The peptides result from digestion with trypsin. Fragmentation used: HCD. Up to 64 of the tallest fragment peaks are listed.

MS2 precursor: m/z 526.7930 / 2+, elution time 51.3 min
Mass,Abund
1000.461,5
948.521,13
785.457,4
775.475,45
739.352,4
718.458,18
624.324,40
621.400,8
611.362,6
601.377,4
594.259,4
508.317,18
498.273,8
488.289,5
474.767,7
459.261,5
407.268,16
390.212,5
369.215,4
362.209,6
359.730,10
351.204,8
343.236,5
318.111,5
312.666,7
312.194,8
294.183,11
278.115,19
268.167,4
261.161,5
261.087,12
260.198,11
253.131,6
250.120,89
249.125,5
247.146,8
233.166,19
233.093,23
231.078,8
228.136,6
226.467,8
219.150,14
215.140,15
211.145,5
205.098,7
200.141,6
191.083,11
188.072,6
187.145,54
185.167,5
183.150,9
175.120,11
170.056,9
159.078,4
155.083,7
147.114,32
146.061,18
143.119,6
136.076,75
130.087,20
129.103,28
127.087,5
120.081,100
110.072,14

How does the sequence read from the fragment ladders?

Precursor at m/z 526.7930 and 2+, hence neutral mass 1051.571 Da.

Reading the y ions from the C-terminus, with water plus a proton (19.018) as the start:
y1 147.114: +128.096 = K
y2 260.198: +113.084 = L/I
y3 407.268: +147.070 = F
y4 508.317: +101.049 = T
y5 621.400: +113.083 = L/I
y6 718.458: +97.058 = P
y7 775.475: +57.017 = G
Last y ion to whole peptide (MH+): 277.10 = a gap consistent with N + Y

What the steps support is <277.10>GPLTFLK; they leave the rest open. Any L could be I.

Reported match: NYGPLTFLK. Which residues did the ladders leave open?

- NY: calculated 277.106, observed 277.10
Calculated mass 1051.570 Da; observed 1051.571 Da.

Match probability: 99%
Interpreted peaks: 120.081 is imm F, 250.120 is a2, 136.076 is imm Y, 775.475 is y7, 147.114 is y1, 129.103 is y1-H2O, 130.087 is y1-NH3, 233.166 is int FL-CO, 278.115 is b2, 508.317 is y4, 718.458 is y6, 407.268 is y3, 261.087 is b2-NH3, 260.198 is y2, 294.183 is int PLT-H2O, 359.730 is y6^2, 183.150 is int PL-CO, 312.194 is int PLT, 621.400 is y5, 155.083 is int GP, 211.145 is int PL, 249.125 is int TF, 459.261 is int PLTF, 261.161 is int FL, 318.111 is b3-NH3, 127.087 is int GP-CO, 268.167 is int GPL, 369.215 is int GPLT
Looks chimeric with: TLFVINFDPHNTR, 3+, precursor 525.28. Ions: 175.120 is y1, 215.140 is b2, 362.209 is b3, 390.212 is y3, 624.324 is y5, 739.352 is y6, 1000.461 is y8